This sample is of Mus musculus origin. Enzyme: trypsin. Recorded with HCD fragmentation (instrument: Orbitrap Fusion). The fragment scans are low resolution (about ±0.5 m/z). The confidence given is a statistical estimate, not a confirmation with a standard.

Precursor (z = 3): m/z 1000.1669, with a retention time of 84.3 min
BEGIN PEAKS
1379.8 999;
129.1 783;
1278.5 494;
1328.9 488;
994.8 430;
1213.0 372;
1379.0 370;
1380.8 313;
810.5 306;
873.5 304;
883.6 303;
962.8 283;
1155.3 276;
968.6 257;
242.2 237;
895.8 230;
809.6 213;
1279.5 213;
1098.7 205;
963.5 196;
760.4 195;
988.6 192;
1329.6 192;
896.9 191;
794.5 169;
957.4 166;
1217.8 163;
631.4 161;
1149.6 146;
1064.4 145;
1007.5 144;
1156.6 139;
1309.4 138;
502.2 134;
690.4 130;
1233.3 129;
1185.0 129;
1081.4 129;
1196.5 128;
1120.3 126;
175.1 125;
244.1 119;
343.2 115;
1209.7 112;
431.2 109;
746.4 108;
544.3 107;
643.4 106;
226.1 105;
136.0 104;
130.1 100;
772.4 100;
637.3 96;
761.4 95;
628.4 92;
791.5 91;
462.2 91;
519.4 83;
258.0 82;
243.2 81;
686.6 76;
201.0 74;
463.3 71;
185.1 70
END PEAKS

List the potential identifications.
IKTTMDLMEGIFPKDEYLLEEAQQR
Reliability: near certain

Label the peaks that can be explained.
1278.5 → y(10) or y(21)++
1328.9 → y(22)++
1213.0 → y(20)++
1379.0 → y(23)++
873.5 → y(7)
883.6 → y(14)++
962.8 → y(24)+++
1155.3 → y(19)++
968.6 → y(16)++ or y(8)-H2O
242.2 → b(2)
1098.7 → y(18)++
760.4 → y(6)
794.5 → b(14)-H2O++
631.4 → y(5)
1149.6 → y(9)
1007.5 → b(17)++
502.2 → y(4)
690.4 → b(6)
1185.0 → b(20)++
1120.3 → b(19)++
175.1 → y(1)
343.2 → b(3)
431.2 → y(3)
136.0 → immonium Y

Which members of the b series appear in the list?
b2, b3, b6, b17, b19 and b20.